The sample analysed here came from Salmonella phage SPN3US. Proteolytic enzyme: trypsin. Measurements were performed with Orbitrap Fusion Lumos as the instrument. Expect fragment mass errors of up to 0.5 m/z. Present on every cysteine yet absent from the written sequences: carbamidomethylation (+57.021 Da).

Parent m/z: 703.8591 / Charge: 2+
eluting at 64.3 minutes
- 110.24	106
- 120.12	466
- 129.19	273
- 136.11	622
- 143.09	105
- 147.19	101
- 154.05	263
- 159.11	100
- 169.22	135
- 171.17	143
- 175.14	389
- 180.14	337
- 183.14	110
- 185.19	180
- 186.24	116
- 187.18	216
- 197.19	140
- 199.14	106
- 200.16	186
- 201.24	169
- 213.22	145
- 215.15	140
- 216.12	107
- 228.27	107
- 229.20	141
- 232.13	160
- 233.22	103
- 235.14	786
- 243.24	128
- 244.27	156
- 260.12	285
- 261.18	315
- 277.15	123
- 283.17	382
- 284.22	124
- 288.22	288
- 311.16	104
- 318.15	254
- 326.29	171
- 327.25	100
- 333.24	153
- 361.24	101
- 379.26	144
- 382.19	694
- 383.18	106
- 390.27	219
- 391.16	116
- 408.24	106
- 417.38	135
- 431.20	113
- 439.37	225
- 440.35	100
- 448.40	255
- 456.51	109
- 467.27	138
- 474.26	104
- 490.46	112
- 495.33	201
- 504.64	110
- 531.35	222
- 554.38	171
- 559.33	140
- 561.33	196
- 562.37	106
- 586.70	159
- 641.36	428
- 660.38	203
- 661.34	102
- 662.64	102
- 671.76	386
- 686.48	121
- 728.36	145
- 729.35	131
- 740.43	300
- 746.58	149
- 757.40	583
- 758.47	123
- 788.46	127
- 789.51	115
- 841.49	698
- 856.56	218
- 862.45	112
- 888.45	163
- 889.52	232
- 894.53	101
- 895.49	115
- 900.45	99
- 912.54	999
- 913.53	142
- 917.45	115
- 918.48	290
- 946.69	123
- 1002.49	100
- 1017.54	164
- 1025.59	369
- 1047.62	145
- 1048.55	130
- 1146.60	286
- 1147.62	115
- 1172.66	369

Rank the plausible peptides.
SM(ox)FLATVSHELR
Reliability: very strong, 99%

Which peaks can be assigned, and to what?
120.12 [imm F]; 175.14 [y1]; 235.14 [b2]; 288.22 [y2]; 382.19 [b3]; 383.18 [b3 isotope]; 417.38 [y3]; 467.27 [a4]; 495.33 [b4]; 554.38 [y4]; 641.36 [y5]; 660.38 [y11^2]; 740.43 [y6]; 841.49 [y7]; 894.53 [y8-H2O]; 895.49 [y8-NH3]; 912.54 [y8]; 913.53 [y8 isotope]; 1025.59 [y9]; 1172.66 [y10]

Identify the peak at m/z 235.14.
The peak at m/z 235.14 comes from b2, that is, the first 2 residues (SM), charge 1+.

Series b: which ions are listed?
b2, b3 and b4.

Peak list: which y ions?
y1, y2, y3, y4, y5, y6, y7, y8, y9, y10 and y11.